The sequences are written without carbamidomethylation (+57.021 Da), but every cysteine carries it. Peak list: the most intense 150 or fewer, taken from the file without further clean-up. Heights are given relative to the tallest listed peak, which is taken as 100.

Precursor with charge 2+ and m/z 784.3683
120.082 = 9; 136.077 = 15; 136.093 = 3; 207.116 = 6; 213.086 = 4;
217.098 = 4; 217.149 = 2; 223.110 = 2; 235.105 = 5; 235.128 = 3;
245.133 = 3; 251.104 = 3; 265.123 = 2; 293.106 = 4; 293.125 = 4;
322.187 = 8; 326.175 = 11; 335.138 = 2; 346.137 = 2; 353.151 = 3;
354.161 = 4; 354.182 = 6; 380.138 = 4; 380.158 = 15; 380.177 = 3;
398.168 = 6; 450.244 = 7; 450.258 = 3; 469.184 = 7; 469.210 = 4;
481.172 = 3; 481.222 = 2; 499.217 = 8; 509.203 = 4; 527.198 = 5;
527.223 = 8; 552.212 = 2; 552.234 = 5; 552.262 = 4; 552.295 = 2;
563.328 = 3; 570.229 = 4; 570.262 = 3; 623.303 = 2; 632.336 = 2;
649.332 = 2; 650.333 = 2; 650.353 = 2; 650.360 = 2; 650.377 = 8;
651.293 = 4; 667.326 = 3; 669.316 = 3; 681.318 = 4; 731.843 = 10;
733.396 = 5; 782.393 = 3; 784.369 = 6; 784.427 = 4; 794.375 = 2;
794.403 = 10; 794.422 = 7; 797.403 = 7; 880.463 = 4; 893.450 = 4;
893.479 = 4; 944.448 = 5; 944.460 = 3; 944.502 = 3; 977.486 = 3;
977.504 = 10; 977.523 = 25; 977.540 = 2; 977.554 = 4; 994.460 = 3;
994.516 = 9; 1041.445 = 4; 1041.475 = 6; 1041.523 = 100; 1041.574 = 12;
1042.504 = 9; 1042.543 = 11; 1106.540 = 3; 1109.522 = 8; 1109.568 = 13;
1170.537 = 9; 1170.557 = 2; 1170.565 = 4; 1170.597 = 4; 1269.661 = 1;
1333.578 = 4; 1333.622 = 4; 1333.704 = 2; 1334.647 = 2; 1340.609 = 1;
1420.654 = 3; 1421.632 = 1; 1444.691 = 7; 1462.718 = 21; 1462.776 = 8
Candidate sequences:
* FSYEPFM[Oxidation]SIQFR, almost certain, 99%
Mods: oxidation on M7; Molecular formula: C74H102N16O20S; Monoisotopic mass: 1566.7177 Da; Error: +2.8 ppm; Bonds covered: 10 of 11; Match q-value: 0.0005; Neutral mass: 1566.722 Da
Identified fragments:
322.187: y2 +FR
450.244: y3 +Q
563.328: y4 +I
650.360: y5 +S
797.403: y6 +M[Oxidation]
944.460: y7 +F
1041.523: y8 +P
1170.565: y9 +E
1333.622: y10 +Y
667.326: y10²⁺
1420.654: y11 +S
235.105: b2 +FS
398.168: b3 +Y
527.223: b4 +E
733.396: y6-CH4SO
880.463: y7-CH4SO
977.523: y8-CH4SO
217.098: b2-H2O
380.158: b3-H2O
509.203: b4-H2O
207.116: a2
499.217: a4
784.369: prec²⁺
120.082: imm. F
136.077: imm. Y

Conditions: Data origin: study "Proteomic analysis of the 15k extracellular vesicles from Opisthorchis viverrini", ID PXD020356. The specimen is from Opisthorchis viverrini. Conditions of this sample: material: extracellular vesicles pelleting at 15,000 g (microvesicles); extract: EV cargo (luminal) proteins. The proteins were cleaved with trypsin. Data were collected on TripleTOF 6600.